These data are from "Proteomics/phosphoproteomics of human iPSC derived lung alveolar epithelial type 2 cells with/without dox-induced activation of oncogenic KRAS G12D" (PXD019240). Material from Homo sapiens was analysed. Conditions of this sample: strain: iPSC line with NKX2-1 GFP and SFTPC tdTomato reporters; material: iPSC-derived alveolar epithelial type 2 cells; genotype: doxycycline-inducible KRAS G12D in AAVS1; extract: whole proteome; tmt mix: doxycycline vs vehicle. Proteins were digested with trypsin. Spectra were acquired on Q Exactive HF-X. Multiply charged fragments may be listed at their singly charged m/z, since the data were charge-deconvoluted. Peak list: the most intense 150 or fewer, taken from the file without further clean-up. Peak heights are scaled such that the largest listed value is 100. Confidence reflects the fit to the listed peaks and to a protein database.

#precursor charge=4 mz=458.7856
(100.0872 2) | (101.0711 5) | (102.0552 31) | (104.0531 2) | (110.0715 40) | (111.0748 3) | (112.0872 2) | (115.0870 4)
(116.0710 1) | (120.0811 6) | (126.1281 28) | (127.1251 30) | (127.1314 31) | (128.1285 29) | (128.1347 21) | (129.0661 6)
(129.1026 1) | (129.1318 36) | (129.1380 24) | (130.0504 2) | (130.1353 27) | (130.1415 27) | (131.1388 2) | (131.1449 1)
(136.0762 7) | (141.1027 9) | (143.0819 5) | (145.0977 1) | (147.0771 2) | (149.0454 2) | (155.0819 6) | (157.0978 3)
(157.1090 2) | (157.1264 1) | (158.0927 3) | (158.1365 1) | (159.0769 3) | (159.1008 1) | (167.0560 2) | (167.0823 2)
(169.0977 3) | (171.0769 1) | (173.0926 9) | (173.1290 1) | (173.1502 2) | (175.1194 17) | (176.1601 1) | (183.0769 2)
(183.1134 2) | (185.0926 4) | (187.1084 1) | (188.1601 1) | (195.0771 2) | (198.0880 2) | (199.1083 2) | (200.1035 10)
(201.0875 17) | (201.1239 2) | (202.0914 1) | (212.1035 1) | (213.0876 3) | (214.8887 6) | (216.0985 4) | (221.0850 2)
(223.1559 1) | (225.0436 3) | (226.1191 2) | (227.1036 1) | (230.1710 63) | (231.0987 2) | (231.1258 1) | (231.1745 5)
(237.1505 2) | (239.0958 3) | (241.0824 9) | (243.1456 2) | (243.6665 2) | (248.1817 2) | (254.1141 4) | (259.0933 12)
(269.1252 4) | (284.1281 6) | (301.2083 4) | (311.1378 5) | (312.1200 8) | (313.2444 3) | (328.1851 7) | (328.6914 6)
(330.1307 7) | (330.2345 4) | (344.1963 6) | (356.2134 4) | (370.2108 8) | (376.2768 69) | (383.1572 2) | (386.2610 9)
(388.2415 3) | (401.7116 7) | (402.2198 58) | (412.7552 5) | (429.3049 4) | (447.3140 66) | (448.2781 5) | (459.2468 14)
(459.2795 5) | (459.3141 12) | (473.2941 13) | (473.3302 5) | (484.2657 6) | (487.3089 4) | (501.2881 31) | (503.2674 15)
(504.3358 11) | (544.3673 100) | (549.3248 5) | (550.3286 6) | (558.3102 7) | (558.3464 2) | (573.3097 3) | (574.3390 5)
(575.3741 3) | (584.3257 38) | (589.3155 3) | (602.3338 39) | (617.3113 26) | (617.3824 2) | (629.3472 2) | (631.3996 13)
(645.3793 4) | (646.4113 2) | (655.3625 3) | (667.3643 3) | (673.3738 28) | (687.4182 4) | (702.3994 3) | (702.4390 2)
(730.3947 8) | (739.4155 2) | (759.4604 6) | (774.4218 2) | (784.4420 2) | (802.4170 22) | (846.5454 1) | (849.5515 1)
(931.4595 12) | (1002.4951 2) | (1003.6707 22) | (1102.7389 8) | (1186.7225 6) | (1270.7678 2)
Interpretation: [TMT6plex]-ASDNLVK[TMT6plex]AAQK[TMT6plex]
Probability correct: 99%
Could also be: none in contention
Modifications: a TMT 6/10/11-plex tag on the N-terminus, a TMT 6/10/11-plex tag on K7 and a TMT 6/10/11-plex tag on K11 | Molecular formula: C72[13C]12H145N18[15N]3O23 | Calculated mass: 1831.1136 Da | Precursor mass error: -0.2 ppm | Share of listed intensity explained: 36% | Cleavages seen: 10 of 10 | Protein: Talin-1 (TLN1, Q9Y490) | Protein positions: 2466-2476 | Residues the ladder does not order: none
Fragment assignments: 376.28 y1; 230.17 whole tag; 129.13 reporter; 127.13 reporter; 127.13 reporter; 128.13 reporter; 126.13 reporter; 130.14 reporter; 130.14 reporter; 617.31 b4; 129.14 reporter; 1003.67 y5; 128.13 reporter; 503.27 b3; 504.34 y2; 1102.74 y6; 730.39 b5; 1186.72 b7; 231.17 whole tag isotope; 101.07 immonium Q; 487.31 y2-NH3; 301.21 b1; 589.32 a4; 702.40 a5; 388.24 b2; 575.37 y3; 646.41 y4; 558.35 y3-NH3; 131.14 reporter; 131.14 reporter